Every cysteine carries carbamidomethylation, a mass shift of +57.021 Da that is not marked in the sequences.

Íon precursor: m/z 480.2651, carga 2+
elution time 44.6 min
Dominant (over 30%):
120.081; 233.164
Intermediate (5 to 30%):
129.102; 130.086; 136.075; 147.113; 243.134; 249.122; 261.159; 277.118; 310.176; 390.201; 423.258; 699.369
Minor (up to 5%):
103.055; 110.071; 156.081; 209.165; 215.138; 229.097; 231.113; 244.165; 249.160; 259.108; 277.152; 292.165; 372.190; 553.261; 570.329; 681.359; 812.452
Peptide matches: {"FLEFLYK": "99%"}
Mods: none; Error: -0.8 ppm; Cleavages seen: 6 of 6; Precursor neutral mass: 958.516 Da; Residues whose order the peaks leave open: none
Fragment ions: y1 at 147.113, y2 at 310.176, y3 at 423.258, y4 at 570.329, y5 at 699.369, y6 at 812.452, b2 at 261.159, b3 at 390.201, y1-H2O at 129.102, y1-NH3 at 130.086, y2-H2O at 292.165, y4-NH3++ at 277.152, y5-H2O at 681.359, b3-H2O at 372.190, a2 at 233.164, internal-LE-CO at 215.138, internal-LE at 243.134, internal-EF-CO at 249.122, internal-EF-H2O at 259.108, internal-EF at 277.118, internal-EFLY at 553.261, imm(F) at 120.081, imm(Y) at 136.075

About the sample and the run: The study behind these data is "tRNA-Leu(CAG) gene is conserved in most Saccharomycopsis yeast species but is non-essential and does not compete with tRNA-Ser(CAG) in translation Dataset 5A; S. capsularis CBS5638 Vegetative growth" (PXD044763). Biological source: Saccharomycopsis capsularis. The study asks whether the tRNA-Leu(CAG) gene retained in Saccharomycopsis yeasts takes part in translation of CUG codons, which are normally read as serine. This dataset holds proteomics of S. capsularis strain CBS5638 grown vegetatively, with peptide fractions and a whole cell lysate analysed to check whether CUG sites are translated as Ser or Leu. Conditions of this sample: strain: CBS5638; material: cells; time: 3 days (vegetative growth); medium: YPD agar. The proteins were cleaved with trypsin. The spectra come from Q Exactive, and fragmentation was by HCD.